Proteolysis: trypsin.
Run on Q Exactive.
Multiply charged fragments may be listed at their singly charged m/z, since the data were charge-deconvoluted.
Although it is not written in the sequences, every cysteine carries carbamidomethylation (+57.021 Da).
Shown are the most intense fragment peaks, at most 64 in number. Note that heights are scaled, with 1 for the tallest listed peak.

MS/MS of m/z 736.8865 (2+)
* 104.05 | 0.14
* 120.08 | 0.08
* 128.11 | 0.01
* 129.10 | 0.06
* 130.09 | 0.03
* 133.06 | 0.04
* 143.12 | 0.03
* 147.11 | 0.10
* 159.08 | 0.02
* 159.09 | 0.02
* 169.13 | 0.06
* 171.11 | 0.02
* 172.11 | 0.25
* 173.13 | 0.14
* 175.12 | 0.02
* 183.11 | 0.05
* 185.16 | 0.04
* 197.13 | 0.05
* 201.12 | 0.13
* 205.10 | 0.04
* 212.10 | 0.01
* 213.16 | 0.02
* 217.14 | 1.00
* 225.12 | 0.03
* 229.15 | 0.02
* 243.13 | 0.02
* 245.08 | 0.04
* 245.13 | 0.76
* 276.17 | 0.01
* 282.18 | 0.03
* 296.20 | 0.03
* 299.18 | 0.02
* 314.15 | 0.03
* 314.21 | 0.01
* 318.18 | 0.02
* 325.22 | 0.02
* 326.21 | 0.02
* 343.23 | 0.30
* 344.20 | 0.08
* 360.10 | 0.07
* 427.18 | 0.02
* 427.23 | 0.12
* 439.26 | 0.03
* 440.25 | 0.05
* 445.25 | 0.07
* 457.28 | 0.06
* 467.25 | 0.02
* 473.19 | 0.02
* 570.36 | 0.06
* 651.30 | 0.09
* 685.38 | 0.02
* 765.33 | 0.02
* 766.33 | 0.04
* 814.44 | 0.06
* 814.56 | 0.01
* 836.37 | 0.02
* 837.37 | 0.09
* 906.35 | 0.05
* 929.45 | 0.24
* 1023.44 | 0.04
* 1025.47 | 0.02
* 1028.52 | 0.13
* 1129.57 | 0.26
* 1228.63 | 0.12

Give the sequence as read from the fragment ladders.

The precursor sits at m/z 736.8865 with charge 2+, so the neutral mass is 1471.758 Da.

y series, C-terminal end first, starting from the mass of water plus a proton (19.018):
y1 147.11: +128.09 = K
y3 343.23: +196.12 = a gap (could be P + V, in either order)
y4 457.28: +114.05 = N
y5 570.36: +113.08 = L/I
y6 685.38: +115.02 = D
y7 814.44: +129.06 = E
y8 929.45: +115.01 = D
y9 1028.52: +99.07 = V
y10 1129.57: +101.05 = T
y11 1228.63: +99.06 = V
Subtracting the last y ion from MH+: 244.14 = a gap (could be F + P, or L/I + M, in either order)

Start at 1.007 (a proton) and follow the b series from the N-terminus:
b2 245.13: +244.12 = a gap (could be F + P, or L/I + M, in either order)
b3 344.20: +99.07 = V
b4 445.25: +101.05 = T

Partial sequence: <244.12>VTVDEDLN<196.12>K. Mass does not tell L from I, so L stands for either.

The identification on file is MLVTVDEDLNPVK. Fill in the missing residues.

244.12 = ML (calculated 244.125)
196.12 = PV (calculated 196.121)
Total: 1471.759 Da calculated, 1471.758 Da from the precursor.

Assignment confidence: 0.99
Fragment matches: 147.11 = y1, 343.23 = y3, 457.28 = y4, 570.36 = y5, 685.38 = y6, 814.44 = y7, 929.45 = y8, 1028.52 = y9, 1129.57 = y10, 1228.63 = y11, 245.13 = b2, 344.20 = b3, 445.25 = b4, 129.10 = y1-H2O, 130.09 = y1-NH3, 229.15 = y2-NH3, 325.22 = y3-H2O, 326.21 = y3-NH3, 440.25 = y4-NH3, 427.23 = b4-H2O, 217.14 = a2, 169.13 = int(PV-CO), 173.13 = int(VT-CO), 183.11 = int(VT-H2O), 185.16 = int(LV-CO), 197.13 = int(PV), 201.12 = int(VT), 212.10 = int(NP), 213.16 = int(LV), 245.08 = int(DE), 296.20 = int(LVT-H2O), 314.21 = int(LVT), 360.10 = int(DED), 104.05 = immonium M